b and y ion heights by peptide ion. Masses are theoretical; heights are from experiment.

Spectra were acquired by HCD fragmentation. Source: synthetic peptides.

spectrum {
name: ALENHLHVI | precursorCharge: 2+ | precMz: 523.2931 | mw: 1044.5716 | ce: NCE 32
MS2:
[132.102, 1848] [y1];
[185.128, 6050] [b2];
[231.170, 3208] [y2];
[314.171, 734] [b3];
[366.711, 616] [y6^2];
[368.229, 4016] [y3];
[408.212, 10000] [b7^2];
[431.233, 1721] [y7^2];
[457.746, 3518] [b8^2];
[481.313, 1208] [y4];
[487.775, 2360] [y8^2];
[565.273, 1572] [b5];
[618.372, 1492] [y5];
[678.357, 4314] [b6];
[732.415, 1959] [y6];
[815.416, 6670] [b7];
[861.458, 4553] [y7];
[914.484, 1110] [b8];
[974.542, 358] [y8]
}

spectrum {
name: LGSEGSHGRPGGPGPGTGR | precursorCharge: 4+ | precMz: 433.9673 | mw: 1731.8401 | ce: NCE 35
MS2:
[171.113, 843] [b2];
[175.119, 973] [y1];
[244.135, 1619] [y5^2];
[258.145, 251] [b3];
[321.172, 748] [y7^2];
[333.188, 704] [y3];
[390.210, 1591] [y4];
[401.543, 3079] [y13^3];
[426.720, 436] [y10^2];
[430.553, 1514] [y14^3];
[449.561, 3293] [y15^3];
[487.262, 2379] [y5];
[492.575, 1909] [y16^3];
[501.243, 335] [b17^3];
[504.770, 391] [y11^2];
[521.585, 3943] [y17^3];
[533.281, 9175] [y12^2];
[540.593, 10000] [y18^3];
[544.284, 1647] [y6];
[546.763, 584] [b12^2];
[601.810, 6582] [y13^2];
[641.337, 721] [y7];
[645.327, 3179] [y14^2];
[673.837, 8530] [y15^2];
[738.359, 2568] [y16^2];
[852.432, 1464] [y10]
}

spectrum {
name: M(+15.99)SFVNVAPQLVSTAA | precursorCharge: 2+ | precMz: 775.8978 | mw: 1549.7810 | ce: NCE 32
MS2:
[161.092, 3945] [y2];
[235.075, 3394] [b2];
[262.140, 798] [y3];
[349.172, 1069] [y4];
[382.143, 4194] [b3];
[448.240, 279] [y5];
[481.212, 2015] [b4];
[595.254, 1782] [b5];
[694.323, 5381] [b6];
[765.360, 10000] [b7];
[786.436, 2273] [y8];
[990.471, 6265] [b9];
[1103.555, 2798] [b10]
}

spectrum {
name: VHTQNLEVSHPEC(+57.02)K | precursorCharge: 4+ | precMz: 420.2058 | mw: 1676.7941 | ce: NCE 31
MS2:
[147.113, 2393] [y1];
[237.135, 3379] [b2];
[267.123, 437] [y4^2];
[290.646, 512] [b5^2];
[307.143, 3303] [y2];
[335.652, 2529] [y5^2];
[338.182, 1320] [b3];
[347.188, 144] [b6^2];
[379.169, 2952] [y6^2];
[411.709, 216] [b7^2];
[428.703, 4136] [y7^2];
[466.241, 1591] [b4];
[493.224, 2332] [y8^2];
[533.239, 10000] [y4];
[549.766, 481] [y9^2];
[580.284, 4373] [b5];
[670.298, 750] [y5];
[693.368, 555] [b6];
[757.330, 2073] [y6];
[856.398, 397] [y7]
}

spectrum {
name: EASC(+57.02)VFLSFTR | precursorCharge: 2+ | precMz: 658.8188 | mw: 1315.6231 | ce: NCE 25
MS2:
[175.119, 347] [y1];
[201.087, 920] [b2];
[276.167, 682] [y2];
[288.119, 406] [b3];
[423.235, 1379] [y3];
[435.248, 56] [y7^2];
[448.150, 479] [b4];
[510.267, 4912] [y4];
[515.263, 438] [y8^2];
[547.218, 638] [b5];
[558.779, 734] [y9^2];
[594.298, 82] [y10^2];
[623.351, 4124] [y5];
[694.286, 211] [b6];
[770.420, 10000] [y6];
[807.371, 189] [b7];
[869.488, 3511] [y7];
[894.403, 72] [b8];
[1029.519, 1316] [y8];
[1116.551, 1833] [y9];
[1187.588, 57] [y10]
}

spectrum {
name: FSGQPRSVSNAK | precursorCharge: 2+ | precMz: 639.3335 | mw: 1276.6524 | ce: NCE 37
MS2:
[147.113, 8745] [y1];
[218.150, 6592] [y2];
[235.108, 7080] [b2];
[292.129, 251] [b3];
[332.193, 1655] [y3];
[380.690, 164] [b7^2];
[419.225, 2629] [y4];
[420.188, 1809] [b4];
[429.743, 1417] [y8^2];
[473.741, 179] [b9^2];
[493.773, 279] [y9^2];
[518.293, 223] [y5];
[522.283, 2949] [y10^2];
[565.799, 5220] [y11^2];
[605.325, 903] [y6];
[673.342, 1234] [b6];
[760.374, 1405] [b7];
[858.479, 10000] [y8];
[946.474, 3743] [b9];
[986.538, 732] [y9];
[1043.559, 4961] [y10];
[1060.517, 8945] [b10];
[1130.591, 3408] [y11];
[1131.554, 5708] [b11]
}

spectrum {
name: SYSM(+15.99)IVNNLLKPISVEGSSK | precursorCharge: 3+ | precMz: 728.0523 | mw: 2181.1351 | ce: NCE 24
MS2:
[147.113, 153] [y1];
[234.145, 119] [y2];
[251.103, 3030] [b2];
[321.177, 33] [y3];
[338.135, 909] [b3];
[378.198, 289] [y4];
[452.243, 1021] [y9^2];
[485.170, 796] [b4];
[507.241, 170] [y5];
[516.290, 1282] [y10^2];
[572.832, 236] [y11^2];
[598.254, 677] [b5];
[606.309, 138] [y6];
[629.374, 217] [y12^2];
[640.339, 135] [b11^2];
[686.396, 474] [y13^2];
[688.866, 73] [b12^2];
[693.341, 580] [y7];
[697.323, 264] [b6];
[743.417, 2495] [y14^2];
[745.408, 35] [b13^2];
[792.951, 5591] [y15^2];
[806.425, 174] [y8];
[811.365, 55] [b7];
[849.493, 4890] [y16^2];
[903.478, 3269] [y9];
[923.011, 1919] [y17^2];
[925.408, 122] [b8];
[966.527, 10000] [y18^2];
[1031.573, 372] [y10];
[1038.492, 227] [b9];
[1048.059, 51] [y19^2];
[1144.657, 168] [y11];
[1151.577, 291] [b10];
[1257.741, 46] [y12];
[1279.672, 73] [b11];
[1371.784, 42] [y13];
[1485.827, 38] [y14]
}

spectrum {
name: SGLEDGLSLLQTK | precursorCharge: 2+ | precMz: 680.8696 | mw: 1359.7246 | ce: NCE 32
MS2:
[145.061, 1075] [b2];
[147.113, 1013] [y1];
[248.160, 3767] [y2];
[258.145, 6807] [b3];
[376.219, 3882] [y3];
[387.187, 2161] [b4];
[489.303, 4902] [y4];
[502.214, 1112] [b5];
[559.236, 592] [b6];
[602.387, 2751] [y5];
[608.843, 161] [y11^2];
[637.354, 51] [y12^2];
[672.320, 384] [b7];
[689.419, 9927] [y6];
[759.352, 257] [b8];
[802.503, 2151] [y7];
[859.525, 6855] [y8];
[872.436, 246] [b9];
[974.552, 10000] [y9];
[985.520, 92] [b10];
[1103.594, 6660] [y10];
[1113.579, 151] [b11];
[1216.678, 237] [y11];
[1273.700, 78] [y12]
}

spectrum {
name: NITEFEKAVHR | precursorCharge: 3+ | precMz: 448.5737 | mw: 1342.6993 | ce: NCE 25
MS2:
[175.119, 465] [y1];
[228.134, 593] [b2];
[241.645, 68] [y4^2];
[305.693, 129] [y5^2];
[312.178, 228] [y2];
[370.214, 112] [y6^2];
[411.246, 304] [y3];
[443.748, 958] [y7^2];
[482.283, 522] [y4];
[558.793, 10000] [y9^2];
[610.378, 282] [y5];
[615.336, 856] [y10^2];
[739.421, 239] [y6];
[886.489, 367] [y7]
}

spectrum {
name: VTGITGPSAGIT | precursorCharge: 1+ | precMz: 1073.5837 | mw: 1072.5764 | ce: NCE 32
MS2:
[201.123, 834] [b2];
[233.150, 314] [y2];
[258.145, 1361] [b3];
[290.171, 212] [y3];
[361.208, 522] [y4];
[371.229, 724] [b4];
[448.240, 291] [y5];
[472.277, 1021] [b5];
[529.298, 1696] [b6];
[545.293, 10000] [y6];
[602.314, 5811] [y7];
[626.351, 651] [b7];
[703.362, 2489] [y8];
[713.383, 544] [b8];
[784.420, 1054] [b9];
[841.441, 1790] [b10];
[873.468, 240] [y10];
[954.525, 825] [b11]
}

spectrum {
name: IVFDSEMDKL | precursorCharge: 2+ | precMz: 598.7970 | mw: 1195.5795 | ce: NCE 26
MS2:
[132.102, 264] [y1];
[213.160, 3447] [b2];
[260.197, 380] [y2];
[360.228, 166] [b3];
[375.224, 277] [y3];
[475.255, 102] [b4];
[492.721, 557] [y8^2];
[506.264, 252] [y4];
[533.250, 60] [b9^2];
[542.255, 134] [y9^2];
[562.287, 55] [b5];
[635.307, 217] [y5];
[691.330, 77] [b6];
[722.339, 1038] [y6];
[837.366, 1519] [y7];
[937.397, 104] [b8];
[984.434, 10000] [y8];
[1065.492, 184] [b9];
[1083.503, 1321] [y9]
}

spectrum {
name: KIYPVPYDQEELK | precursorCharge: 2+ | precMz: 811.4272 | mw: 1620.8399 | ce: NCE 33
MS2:
[147.113, 1055] [y1];
[242.186, 1146] [b2];
[260.197, 1149] [y2];
[389.239, 453] [y3];
[405.250, 3171] [b3];
[502.302, 145] [b4];
[511.245, 1493] [y8^2];
[518.282, 450] [y4];
[560.780, 240] [y9^2];
[601.371, 1354] [b5];
[609.306, 280] [y10^2];
[617.311, 80] [b10^2];
[646.341, 1498] [y5];
[681.832, 38] [b11^2];
[690.838, 1624] [y11^2];
[761.368, 926] [y6];
[861.487, 76] [b7];
[924.431, 464] [y7];
[976.514, 245] [b8];
[1021.484, 10000] [y8];
[1104.572, 104] [b9];
[1120.552, 992] [y9];
[1217.605, 5972] [y10];
[1233.615, 150] [b10];
[1362.658, 528] [b11];
[1380.668, 2095] [y11];
[1475.742, 150] [b12];
[1493.752, 307] [y12]
}

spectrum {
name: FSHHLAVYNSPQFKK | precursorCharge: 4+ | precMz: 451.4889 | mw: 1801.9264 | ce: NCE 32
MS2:
[147.113, 8945] [y1];
[275.208, 2651] [y2];
[311.658, 1936] [b5^2];
[324.197, 6509] [y5^2];
[347.177, 3274] [b6^2];
[367.713, 1798] [y6^2];
[372.167, 2191] [b3];
[396.711, 3965] [b7^2];
[422.276, 3516] [y3];
[432.243, 1523] [y11^3];
[478.243, 4592] [b8^2];
[506.267, 5879] [y8^2];
[509.226, 3616] [b4];
[523.616, 1356] [y13^3];
[535.264, 7358] [b9^2];
[552.627, 2566] [y14^3];
[555.801, 2893] [y9^2];
[591.319, 2905] [y10^2];
[622.310, 2854] [b5];
[647.388, 10000] [y5];
[693.347, 4014] [b6];
[734.420, 3928] [y6];
[792.415, 5552] [b7];
[848.462, 2764] [y7];
[955.478, 2340] [b8];
[1011.526, 2295] [y8]
}

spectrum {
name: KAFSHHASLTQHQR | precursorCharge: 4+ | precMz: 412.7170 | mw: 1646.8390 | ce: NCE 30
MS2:
[175.119, 2754] [y1];
[200.139, 210] [b2];
[220.622, 2954] [y3^2];
[284.651, 234] [y4^2];
[286.153, 893] [b5^2];
[303.178, 5171] [y2];
[335.175, 1931] [y5^2];
[347.208, 101] [b3];
[354.682, 575] [b6^2];
[359.856, 4304] [y9^3];
[390.201, 526] [b7^2];
[391.717, 988] [y6^2];
[405.543, 1982] [y10^3];
[433.717, 989] [b8^2];
[434.553, 1525] [y11^3];
[435.233, 2295] [y7^2];
[440.236, 10000] [y3];
[470.752, 3557] [y8^2];
[483.576, 2510] [y12^3];
[490.259, 706] [b9^2];
[507.255, 3975] [y13^3];
[539.281, 4614] [y9^2];
[540.783, 673] [b10^2];
[568.295, 4277] [y4];
[571.299, 2068] [b5];
[604.812, 138] [b11^2];
[607.810, 1158] [y10^2];
[651.327, 2554] [y11^2];
[669.343, 4429] [y5];
[708.358, 135] [b6];
[724.861, 291] [y12^2];
[779.395, 116] [b7];
[782.427, 933] [y6];
[869.459, 1682] [y7];
[940.496, 1306] [y8];
[1077.555, 564] [y9];
[1080.558, 168] [b10]
}